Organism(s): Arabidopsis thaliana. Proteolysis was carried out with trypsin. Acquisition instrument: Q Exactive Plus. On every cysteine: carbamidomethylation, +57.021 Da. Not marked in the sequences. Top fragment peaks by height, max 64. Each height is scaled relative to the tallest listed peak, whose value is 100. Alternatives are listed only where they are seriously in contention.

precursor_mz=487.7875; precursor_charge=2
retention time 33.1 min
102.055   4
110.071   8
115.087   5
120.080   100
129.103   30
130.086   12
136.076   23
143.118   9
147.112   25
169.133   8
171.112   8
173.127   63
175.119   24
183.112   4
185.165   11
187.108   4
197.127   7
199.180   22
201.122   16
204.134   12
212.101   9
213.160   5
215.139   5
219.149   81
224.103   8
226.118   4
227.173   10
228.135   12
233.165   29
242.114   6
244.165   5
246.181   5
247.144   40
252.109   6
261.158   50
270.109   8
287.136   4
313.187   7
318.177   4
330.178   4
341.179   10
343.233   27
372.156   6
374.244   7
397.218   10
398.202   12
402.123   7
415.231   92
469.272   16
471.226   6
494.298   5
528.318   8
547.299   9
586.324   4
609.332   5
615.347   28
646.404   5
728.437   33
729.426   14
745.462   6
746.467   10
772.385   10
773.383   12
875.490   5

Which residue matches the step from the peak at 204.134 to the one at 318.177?
A difference of 114.043 is observed; it matches asparagine (N), residue mass 114.043.

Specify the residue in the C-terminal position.
Lysine, i.e. K.

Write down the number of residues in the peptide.
Residues: 9.

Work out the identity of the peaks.
147.112 (y1 +K); 204.134 (y2 +G); 318.177 (y3 +N); 415.231 (y4 +P); 528.318 (y5 +I); 615.347 (y6 +S); 728.437 (y7 +L); 875.490 (y8 +F); 247.144 (b2 +VF); 129.103 (y1-H2O); 130.086 (y1-NH3); 187.108 (y2-NH3); 397.218 (y4-H2O); 398.202 (y4-NH3); 219.149 (a2); 173.127 (internal-LS-CO); 183.112 (internal-LS-H2O); 201.122 (internal-LS); 212.101 (internal-PN); 233.165 (internal-FL-CO); 261.158 (internal-FL); 120.080 (immonium F)

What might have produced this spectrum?
#1 VFLSIPNGK [secure, 99%]

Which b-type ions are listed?
b2.

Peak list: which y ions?
y1, y2, y3, y4, y5, y6, y7 and y8.

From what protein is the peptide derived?
Protein STABILIZED1 (STA1, Q9ZT71), residues 2 to 10; number of other genes with the same peptide: 3.